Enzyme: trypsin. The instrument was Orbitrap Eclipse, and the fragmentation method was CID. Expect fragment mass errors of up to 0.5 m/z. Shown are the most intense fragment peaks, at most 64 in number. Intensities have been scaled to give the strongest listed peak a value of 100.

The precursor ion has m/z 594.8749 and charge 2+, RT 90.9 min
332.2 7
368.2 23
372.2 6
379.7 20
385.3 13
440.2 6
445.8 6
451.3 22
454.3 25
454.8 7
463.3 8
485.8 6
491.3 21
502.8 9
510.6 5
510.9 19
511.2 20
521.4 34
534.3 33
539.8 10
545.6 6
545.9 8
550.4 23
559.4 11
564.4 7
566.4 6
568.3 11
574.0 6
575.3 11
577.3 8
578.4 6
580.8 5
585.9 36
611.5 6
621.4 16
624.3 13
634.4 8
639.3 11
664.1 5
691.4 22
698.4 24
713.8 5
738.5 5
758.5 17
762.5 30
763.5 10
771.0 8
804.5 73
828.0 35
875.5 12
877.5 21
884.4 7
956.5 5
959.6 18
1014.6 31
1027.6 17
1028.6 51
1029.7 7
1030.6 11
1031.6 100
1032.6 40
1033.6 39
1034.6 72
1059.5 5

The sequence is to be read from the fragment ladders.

The precursor ion at m/z 594.8749 carries charge 2+, so its neutral mass is 1187.735 Da.

y series, read from the C-terminus, starting from water plus a proton (19.018):
y(n) 385.3: +366.3 = a gap, left open
y(n) 611.5: +226.2 = a gap that fits E + P, or L/I + L/I (order open)
y(n) 698.4: +86.9 = S
The last y ion falls 490.3 short of MH+, which corresponds to W with the terminal +304.21

b series, read from the N-terminus, starting from a proton (1.007):
b1 491.3: +490.3 = W with the terminal +304.21
b3 691.4: +200.1 = a gap that fits A + E, or L/I + S, or T + V (order open)
b4 804.5: +113.1 = L/I
b6 1014.6: +210.1 = a gap that fits L/I + P (order open)
Last b -> MH+ - H2O (whole peptide): 156.1 = R

From b 691.4, y 611.5 and the neutral mass: 113.2 = L/I

So far the sequence reads (+304.21)-WSLL(210.1 Da)R, with masses in place of the unread parts. Read L as L or I.

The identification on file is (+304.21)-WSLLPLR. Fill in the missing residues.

The gap of 210.1 is PL, calculated 210.137.
The peptide's calculated mass is 1187.735 Da.

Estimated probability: 0.99
Fragment ions: y(3)-17 = 368.2, y(3) = 385.3, a(1) = 463.3, b(1) = 491.3, a(2) = 550.4, prec-18(2+) = 585.9, y(5) = 611.5, b(3) = 691.4, y(6) = 698.4, b(4) = 804.5, b(6) = 1014.6